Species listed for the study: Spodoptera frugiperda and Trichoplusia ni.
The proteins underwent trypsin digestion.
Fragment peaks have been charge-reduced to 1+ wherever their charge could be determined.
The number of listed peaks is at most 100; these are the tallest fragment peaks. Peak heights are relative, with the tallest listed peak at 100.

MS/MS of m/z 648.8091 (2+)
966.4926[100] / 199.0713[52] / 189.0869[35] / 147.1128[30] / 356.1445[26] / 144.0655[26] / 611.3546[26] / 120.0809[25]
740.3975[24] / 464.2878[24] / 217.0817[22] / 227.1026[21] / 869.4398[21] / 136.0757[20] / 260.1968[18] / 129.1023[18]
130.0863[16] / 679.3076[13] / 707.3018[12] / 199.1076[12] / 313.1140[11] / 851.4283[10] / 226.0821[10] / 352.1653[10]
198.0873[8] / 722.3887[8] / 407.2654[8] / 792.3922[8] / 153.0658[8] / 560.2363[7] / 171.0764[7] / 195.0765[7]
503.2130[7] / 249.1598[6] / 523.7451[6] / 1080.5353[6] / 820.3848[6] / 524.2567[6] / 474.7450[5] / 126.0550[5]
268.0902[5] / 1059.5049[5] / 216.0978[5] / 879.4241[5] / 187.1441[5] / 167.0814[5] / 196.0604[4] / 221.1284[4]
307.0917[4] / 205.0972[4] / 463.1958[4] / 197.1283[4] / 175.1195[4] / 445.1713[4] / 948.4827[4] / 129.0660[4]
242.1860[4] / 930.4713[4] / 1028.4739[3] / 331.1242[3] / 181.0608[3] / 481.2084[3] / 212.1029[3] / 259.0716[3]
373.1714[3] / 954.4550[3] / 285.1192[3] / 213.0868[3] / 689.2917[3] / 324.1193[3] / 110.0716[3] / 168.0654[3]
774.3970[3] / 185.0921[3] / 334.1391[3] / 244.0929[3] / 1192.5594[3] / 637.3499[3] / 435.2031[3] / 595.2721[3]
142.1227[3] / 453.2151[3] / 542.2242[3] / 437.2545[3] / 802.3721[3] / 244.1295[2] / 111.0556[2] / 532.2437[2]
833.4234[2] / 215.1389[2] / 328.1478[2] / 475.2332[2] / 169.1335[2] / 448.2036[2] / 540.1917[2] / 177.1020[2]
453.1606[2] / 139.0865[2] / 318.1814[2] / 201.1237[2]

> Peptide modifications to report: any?
No modifications to list.

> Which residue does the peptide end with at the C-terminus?
That is lysine (K).

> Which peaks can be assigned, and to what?
147.1128 y1 +K | 260.1968 y2 +L | 407.2654 y3 +F | 464.2878 y4 +G | 611.3546 y5 +F | 740.3975 y6 +E | 869.4398 y7 +E | 966.4926 y8 +P | 1080.5353 y9 +N | 217.0817 b2 +DT | 331.1242 b3 +N | 129.1023 y1-18 | 130.0863 y1-17 | 242.1860 y2-18 | 722.3887 y6-18 | 851.4283 y7-18 | 948.4827 y8-18 | 474.7450 y8-18(2+) | 475.2332 y8-17(2+) | 199.0713 b2-18 | 313.1140 b3-18 | 540.1917 b5-17 | 189.0869 a2 | 177.1020 int FG-28 | 198.0873 int TN-18 | 199.1076 int PE-28 | 205.0972 int FG | 212.1029 int NP | 216.0978 int TN | 227.1026 int PE | 318.1814 int GFL | 334.1391 int EFG | 352.1653 int FGF | 356.1445 int PEE | 481.2084 int EFGF | 503.2130 int PEEF | 560.2363 int PEEFG | 707.3018 int PEEFGF | 120.0809 imm(F)

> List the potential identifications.
DTNPEEFGFLK - 0.99

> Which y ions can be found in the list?
y1, y2, y3, y4, y5, y6, y7, y8 and y9.